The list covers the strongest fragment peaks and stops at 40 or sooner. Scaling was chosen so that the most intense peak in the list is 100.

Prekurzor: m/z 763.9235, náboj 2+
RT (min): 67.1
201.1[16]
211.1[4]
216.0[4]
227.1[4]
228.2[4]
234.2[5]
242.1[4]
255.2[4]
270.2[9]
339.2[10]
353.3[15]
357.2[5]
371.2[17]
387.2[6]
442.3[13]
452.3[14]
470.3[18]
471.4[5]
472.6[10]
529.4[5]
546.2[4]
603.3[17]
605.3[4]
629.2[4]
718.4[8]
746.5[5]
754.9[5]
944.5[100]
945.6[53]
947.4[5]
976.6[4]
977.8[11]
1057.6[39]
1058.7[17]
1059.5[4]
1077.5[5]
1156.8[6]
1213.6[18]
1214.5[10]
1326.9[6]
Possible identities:
1. SLLGVIPEDSEVIR - almost certain, 99%
Formula: C67H115N17O23
Matched intensity: 81%
Cleavages seen: 8 of 13
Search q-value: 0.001
Precursor neutral mass: 1525.832 Da
Specificity: one end was not made by the enzyme
Stretches of unproven order: S1-L2, P7-E8, S10-E11, V12-R14
What each peak is:
201.1[16] "b2"
211.1[4] "?"
216.0[4] "?"
227.1[4] "?"
228.2[4] "?"
234.2[5] "?"
242.1[4] "?"
255.2[4] "?"
270.2[9] "y2-18"
339.2[10] "?"
353.3[15] "b4-18"
357.2[5] "?"
371.2[17] "b4"
387.2[6] "y3"
442.3[13] "a5"
452.3[14] "b5-18"
470.3[18] "b5"
471.4[5] "b5 isotope"
472.6[10] "y8(2+)"
529.4[5] "y9(2+)"
546.2[4] "?"
603.3[17] "y5"
605.3[4] "?"
629.2[4] "?"
718.4[8] "y6"
746.5[5] "?"
754.9[5] "precursor-18(2+)"
944.5[100] "y8"
945.6[53] "y8 isotope"
947.4[5] "?"
976.6[4] "?"
977.8[11] "?"
1057.6[39] "y9"
1058.7[17] "y9 isotope"
1059.5[4] "?"
1077.5[5] "?"
1156.8[6] "y10"
1213.6[18] "y11"
1214.5[10] "y11 isotope"
1326.9[6] "?"

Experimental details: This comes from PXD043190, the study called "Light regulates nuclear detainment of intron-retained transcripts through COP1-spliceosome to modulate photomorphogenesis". The sample was obtained from Arabidopsis thaliana. Proteolysis: trypsin. The spectra come from Orbitrap Fusion, and fragmentation was by HCD. MS2 resolution: low (0.5 m/z tolerance).